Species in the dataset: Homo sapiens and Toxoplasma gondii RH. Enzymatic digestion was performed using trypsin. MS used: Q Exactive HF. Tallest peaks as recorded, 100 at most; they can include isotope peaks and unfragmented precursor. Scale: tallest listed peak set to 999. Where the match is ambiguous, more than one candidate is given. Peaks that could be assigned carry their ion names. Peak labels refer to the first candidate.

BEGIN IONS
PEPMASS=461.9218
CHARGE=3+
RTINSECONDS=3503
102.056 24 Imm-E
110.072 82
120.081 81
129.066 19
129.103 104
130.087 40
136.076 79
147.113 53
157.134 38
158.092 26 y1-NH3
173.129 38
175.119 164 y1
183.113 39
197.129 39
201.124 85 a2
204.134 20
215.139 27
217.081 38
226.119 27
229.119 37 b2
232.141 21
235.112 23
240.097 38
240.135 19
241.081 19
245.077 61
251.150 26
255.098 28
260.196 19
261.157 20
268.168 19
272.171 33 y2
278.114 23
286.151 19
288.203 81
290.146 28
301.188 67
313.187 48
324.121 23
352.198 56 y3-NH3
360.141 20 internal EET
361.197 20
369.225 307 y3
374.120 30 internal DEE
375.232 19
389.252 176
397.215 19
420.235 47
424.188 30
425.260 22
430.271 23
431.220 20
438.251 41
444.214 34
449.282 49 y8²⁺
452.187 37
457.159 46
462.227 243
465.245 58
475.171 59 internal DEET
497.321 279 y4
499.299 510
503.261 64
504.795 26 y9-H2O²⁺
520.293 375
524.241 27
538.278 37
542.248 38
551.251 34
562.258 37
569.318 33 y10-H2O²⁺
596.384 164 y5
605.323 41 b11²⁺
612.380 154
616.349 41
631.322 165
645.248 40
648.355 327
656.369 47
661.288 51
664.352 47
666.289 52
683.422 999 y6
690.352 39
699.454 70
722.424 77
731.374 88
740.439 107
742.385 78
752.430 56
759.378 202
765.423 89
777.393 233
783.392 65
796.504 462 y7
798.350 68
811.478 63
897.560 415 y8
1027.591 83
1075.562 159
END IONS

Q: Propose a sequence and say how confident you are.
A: LDEETLSVKPPR
Match confidence: almost certain
Close rivals: -
Probable second peptide in the scan: KQM[+15.9949]VIDVLHPGK, 3+, precursor 460.93. Ions: y1 147.113, y2 204.134, y3 301.188, b5 616.349, b6 731.374, y7 765.423